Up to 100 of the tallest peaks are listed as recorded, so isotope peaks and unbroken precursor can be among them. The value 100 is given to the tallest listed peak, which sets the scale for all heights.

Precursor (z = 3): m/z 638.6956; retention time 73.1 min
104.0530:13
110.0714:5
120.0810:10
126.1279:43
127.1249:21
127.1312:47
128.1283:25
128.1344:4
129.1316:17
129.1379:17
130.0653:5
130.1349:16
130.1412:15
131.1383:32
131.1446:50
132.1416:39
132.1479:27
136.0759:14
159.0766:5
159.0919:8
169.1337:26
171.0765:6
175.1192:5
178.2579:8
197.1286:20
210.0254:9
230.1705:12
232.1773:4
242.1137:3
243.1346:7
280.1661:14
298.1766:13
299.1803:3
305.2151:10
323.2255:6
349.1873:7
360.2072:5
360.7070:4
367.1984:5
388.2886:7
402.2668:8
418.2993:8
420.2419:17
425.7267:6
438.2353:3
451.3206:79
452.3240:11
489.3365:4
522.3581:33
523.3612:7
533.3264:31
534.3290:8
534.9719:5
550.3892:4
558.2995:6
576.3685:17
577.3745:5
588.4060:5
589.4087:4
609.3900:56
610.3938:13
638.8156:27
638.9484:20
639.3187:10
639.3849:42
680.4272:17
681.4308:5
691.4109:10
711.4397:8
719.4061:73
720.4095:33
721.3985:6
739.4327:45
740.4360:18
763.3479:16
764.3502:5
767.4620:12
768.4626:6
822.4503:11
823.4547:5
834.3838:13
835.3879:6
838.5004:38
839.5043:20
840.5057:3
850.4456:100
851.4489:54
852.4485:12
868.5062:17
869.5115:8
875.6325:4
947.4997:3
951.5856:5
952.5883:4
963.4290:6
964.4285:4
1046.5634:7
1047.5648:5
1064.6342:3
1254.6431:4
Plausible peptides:
1. (tmtpro)-DIWMPVTSASAK(tmtpro) - confident, 99%
Modified residues: a TMTpro tag on the N-terminus and a TMTpro tag on K12
Chemical formula: C74[13C]14H142N16[15N]4O24S
Calculated monoisotopic mass: 1913.0578 Da
Explained intensity: 69%
Bond coverage: 11 of 11
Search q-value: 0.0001
Protein's organism: Mus musculus
Measured neutral mass: 1913.065 Da
Fragment assignments: 850.4456 b(4), 451.3206 y(1), 719.4061 b(3), 609.3900 y(3), 851.4489 b(4) 13C, 131.1446 reporter, 127.1312 reporter, 126.1279 reporter, 132.1416 reporter, 720.4095 b(3) 13C, 522.3581 y(2), 131.1383 reporter, 533.3264 b(2), 132.1479 reporter, 169.1337 internal-PV-CO, 128.1283 reporter, 127.1249 reporter, 197.1286 internal-PV, 420.2419 b(1), 868.5062 y(6), 129.1379 reporter, 129.1316 reporter, 680.4272 y(4), 130.1349 reporter, 130.1412 reporter, 280.1661 internal-PVT-H2O, 298.1766 internal-PVT, 610.3938 y(3) 13C, 104.0530 M immonium, 767.4620 y(5), 852.4485 b(4) 13C2, 452.3240 y(1) 13C, 822.4503 a(4), 305.2151 tag ion, 691.4109 a(3), 534.3290 b(2) 13C, 869.5115 y(6) 13C, 159.0919 W immonium, 523.3612 y(2) 13C, 1046.5634 b(6), 768.4626 y(5) 13C, 823.4547 a(4) 13C, 159.0766 internal-SA, 1047.5648 b(6) 13C, 681.4308 y(4) 13C, 128.1344 reporter, 1064.6342 y(8), 947.4997 b(5), 299.1803 internal-PVT 13C

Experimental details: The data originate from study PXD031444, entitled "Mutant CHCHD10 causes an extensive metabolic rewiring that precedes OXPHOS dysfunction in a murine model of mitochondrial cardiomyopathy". organism=Mus musculus. Conditions of this sample: material: heart. The enzyme used for digestion was trypsin. Precursors were fragmented using HCD; instrument: Orbitrap Fusion Lumos.